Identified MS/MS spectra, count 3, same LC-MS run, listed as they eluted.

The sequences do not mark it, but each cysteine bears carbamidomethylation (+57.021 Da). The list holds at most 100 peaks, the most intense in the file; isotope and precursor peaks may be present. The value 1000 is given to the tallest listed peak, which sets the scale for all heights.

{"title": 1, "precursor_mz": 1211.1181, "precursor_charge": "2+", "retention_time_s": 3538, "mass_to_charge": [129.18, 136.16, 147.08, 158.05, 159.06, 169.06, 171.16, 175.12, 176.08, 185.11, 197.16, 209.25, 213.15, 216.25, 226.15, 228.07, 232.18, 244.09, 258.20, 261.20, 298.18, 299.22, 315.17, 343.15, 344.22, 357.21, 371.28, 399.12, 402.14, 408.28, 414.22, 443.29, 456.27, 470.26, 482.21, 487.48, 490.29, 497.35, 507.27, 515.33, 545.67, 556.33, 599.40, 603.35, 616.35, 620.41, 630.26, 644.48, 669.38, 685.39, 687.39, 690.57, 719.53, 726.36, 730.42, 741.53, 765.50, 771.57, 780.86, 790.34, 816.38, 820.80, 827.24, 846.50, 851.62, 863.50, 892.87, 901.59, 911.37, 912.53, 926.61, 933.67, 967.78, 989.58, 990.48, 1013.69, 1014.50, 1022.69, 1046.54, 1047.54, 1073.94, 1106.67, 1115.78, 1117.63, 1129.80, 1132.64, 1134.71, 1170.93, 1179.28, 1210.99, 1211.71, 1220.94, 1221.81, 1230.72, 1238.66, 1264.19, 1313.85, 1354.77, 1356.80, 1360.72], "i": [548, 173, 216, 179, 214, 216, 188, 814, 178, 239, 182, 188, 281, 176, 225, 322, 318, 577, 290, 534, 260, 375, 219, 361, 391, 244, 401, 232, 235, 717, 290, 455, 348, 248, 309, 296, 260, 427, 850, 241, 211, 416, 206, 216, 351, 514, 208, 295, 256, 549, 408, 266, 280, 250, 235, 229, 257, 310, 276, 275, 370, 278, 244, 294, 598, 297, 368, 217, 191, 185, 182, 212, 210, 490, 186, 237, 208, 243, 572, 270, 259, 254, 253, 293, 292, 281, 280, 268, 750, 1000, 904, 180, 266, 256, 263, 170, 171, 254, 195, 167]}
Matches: {"KDGTITAGSASQISDGAAAVIVM(+15.99)NK": 0.99}
Calculated monoisotopic mass: 2420.2217 Da | Precursor mass error: -0.0 ppm | From protein: Probable acetyl-CoA acetyltransferase (MSMEG_4920, A0R1Y7)
Fragment ions: 507.27 y4 | 408.28 y3 | 244.09 b2 | 129.18 y1-H2O | 261.20 y2 | 620.41 y5 | 989.58 y10 | 497.35 b5-H2O | 687.39 b7 | 616.35 b6 | 1117.63 b12 | 719.53 y6 | 790.34 y7 | 669.38 b7-H2O | 1230.72 b13 | 726.36 b8-H2O | 515.33 b5 | 402.14 b4 | 226.15 b2-H2O | 901.59 b20^2 | 603.35 y5-NH3 | 147.08 y1 | 599.40 b6-NH3 | 990.48 y10+i | 216.25 a2

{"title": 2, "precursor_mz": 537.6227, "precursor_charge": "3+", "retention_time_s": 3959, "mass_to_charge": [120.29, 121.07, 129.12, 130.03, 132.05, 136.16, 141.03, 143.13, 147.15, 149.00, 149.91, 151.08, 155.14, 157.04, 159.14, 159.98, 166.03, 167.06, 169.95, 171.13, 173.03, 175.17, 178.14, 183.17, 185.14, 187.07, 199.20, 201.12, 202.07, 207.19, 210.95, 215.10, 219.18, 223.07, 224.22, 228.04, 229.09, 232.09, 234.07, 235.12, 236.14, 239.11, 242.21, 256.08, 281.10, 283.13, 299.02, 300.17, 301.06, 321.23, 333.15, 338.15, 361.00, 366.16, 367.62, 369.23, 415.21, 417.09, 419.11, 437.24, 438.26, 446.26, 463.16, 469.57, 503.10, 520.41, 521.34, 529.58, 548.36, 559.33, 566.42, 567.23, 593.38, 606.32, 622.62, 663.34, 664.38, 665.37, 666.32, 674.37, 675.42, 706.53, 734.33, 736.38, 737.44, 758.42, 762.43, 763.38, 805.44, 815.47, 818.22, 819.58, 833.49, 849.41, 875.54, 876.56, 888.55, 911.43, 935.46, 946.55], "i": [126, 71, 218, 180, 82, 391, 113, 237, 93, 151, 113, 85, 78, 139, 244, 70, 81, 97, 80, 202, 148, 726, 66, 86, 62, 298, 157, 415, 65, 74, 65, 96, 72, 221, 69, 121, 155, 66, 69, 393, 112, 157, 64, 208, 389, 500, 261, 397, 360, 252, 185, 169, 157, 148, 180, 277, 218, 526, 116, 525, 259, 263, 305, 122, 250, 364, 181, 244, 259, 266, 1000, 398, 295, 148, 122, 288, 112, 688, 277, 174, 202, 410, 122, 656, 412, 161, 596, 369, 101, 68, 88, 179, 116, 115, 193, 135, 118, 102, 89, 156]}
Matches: {"AEPHIDVIAVEVYR": 0.99}
Calculated monoisotopic mass: 1609.8464 Da | Precursor mass error: -0.1 ppm | From protein: tRNA (guanine-N(7)-)-methyltransferase (trmB, I7G1F8)
Fragment ions: 566.42 y4 | 175.17 y1 | 665.37 y5 | 736.38 y6 | 762.43 b7 | 437.24 y3 | 201.12 b2 | 567.23 y4+i | 136.16 Y immonium | 763.38 b7+i | 663.34 b6 | 666.32 y5+i | 548.36 b5 or y4-H2O | 321.23 y2-NH3 | 875.54 b8 | 338.15 y2 | 946.55 b9 | 876.56 b8+i | 664.38 b6+i | 219.18 y3^2

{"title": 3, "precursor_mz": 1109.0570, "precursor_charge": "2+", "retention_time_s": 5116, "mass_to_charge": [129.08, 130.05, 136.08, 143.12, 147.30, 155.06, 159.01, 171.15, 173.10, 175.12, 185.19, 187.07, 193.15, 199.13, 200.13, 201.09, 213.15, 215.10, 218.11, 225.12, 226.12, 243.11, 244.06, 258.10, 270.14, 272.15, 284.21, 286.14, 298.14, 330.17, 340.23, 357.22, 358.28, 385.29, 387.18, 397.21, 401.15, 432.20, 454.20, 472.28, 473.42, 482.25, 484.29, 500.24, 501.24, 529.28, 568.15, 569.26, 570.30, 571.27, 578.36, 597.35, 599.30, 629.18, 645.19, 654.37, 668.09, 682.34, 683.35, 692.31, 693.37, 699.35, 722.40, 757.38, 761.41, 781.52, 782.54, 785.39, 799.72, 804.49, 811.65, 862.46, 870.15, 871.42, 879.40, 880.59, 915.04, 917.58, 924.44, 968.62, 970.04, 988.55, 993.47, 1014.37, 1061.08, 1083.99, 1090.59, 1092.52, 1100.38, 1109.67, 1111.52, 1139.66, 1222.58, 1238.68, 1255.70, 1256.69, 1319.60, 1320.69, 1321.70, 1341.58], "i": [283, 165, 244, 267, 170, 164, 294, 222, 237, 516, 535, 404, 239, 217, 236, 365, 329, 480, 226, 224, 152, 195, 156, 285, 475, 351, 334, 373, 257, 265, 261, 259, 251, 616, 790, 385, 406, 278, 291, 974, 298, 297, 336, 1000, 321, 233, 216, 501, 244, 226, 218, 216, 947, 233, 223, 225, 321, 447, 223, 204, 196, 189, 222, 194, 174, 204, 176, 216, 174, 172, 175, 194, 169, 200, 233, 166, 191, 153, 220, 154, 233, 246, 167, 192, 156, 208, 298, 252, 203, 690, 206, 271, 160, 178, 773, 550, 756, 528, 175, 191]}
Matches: {"DVDGIVVSLPGTAATENM(+15.99)VNAK": 0.99}
Calculated monoisotopic mass: 2216.0995 Da | Precursor mass error: -0.0 ppm | From protein: D-isomer specific 2-hydroxyacid dehydrogenase, NAD-binding (MSMEG_3422, A0QXT8)
Fragment ions: 500.24 b5 | 472.28 a5 | 599.30 b6 | 387.18 b4 | 1319.60 y13 | 1320.69 y13+i | 215.10 b2 | 187.07 a2 | 501.24 b5+i | 482.25 b5-H2O | 129.08 y1-H2O | 330.17 b3 | 200.13 y2-H2O | 218.11 y2 | 578.36 y5 | 785.39 b8 | 692.31 y6 | 757.38 a8 | 993.47 y9 | 1222.58 y12

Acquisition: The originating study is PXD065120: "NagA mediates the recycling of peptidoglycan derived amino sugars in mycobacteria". Source organism: Mycolicibacterium smegmatis. Cells grown in 7H9 to OD600 0.8, lysed by lysozyme, bead-beating and sonication; proteins run briefly on SDS-PAGE, in-gel trypsin digestion; nanoLC on Orbitrap Fusion, HCD, label-free. Proteolysis was carried out with trypsin. Data were collected on Orbitrap Fusion. Fragments were measured at unit resolution, so match them within 0.5 m/z.